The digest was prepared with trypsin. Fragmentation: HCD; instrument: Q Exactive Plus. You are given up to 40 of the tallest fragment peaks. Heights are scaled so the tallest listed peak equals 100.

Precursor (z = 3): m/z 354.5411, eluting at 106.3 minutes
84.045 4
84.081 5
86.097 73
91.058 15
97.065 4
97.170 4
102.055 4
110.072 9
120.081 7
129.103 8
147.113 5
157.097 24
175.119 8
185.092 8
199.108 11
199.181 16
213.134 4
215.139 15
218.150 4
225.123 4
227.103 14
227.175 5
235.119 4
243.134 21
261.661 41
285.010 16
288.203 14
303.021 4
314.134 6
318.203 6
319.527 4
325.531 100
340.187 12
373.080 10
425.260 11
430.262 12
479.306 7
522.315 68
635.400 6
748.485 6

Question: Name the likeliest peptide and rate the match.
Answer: SPELIPHLR
ID confidence: confident, 99%
Lower-ranked matches: -

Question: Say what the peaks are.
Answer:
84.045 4 Imm-E-H2O
84.081 5 none
86.097 73 Imm-L/I
91.058 15 none
97.065 4 none
97.170 4 none
102.055 4 Imm-E
110.072 9 Imm-H
120.081 7 none
129.103 8 none
147.113 5 none
157.097 24 a2
175.119 8 y1
185.092 8 b2
199.108 11 internal PE-CO
199.181 16 internal LI-CO
213.134 4 y3++
215.139 15 internal EL-CO
218.150 4 none
225.123 4 internal EL-H2O
227.103 14 internal PE
227.175 5 internal LI
235.119 4 internal PH
243.134 21 internal EL
261.661 41 y4++
285.010 16 none
288.203 14 y2
303.021 4 none
314.134 6 b3
318.203 6 y5++
319.527 4 none
325.531 100 y8+++
340.187 12 internal PEL
373.080 10 none
425.260 11 y3
430.262 12 y7-H2O++
479.306 7 none
522.315 68 y4
635.400 6 y5
748.485 6 y6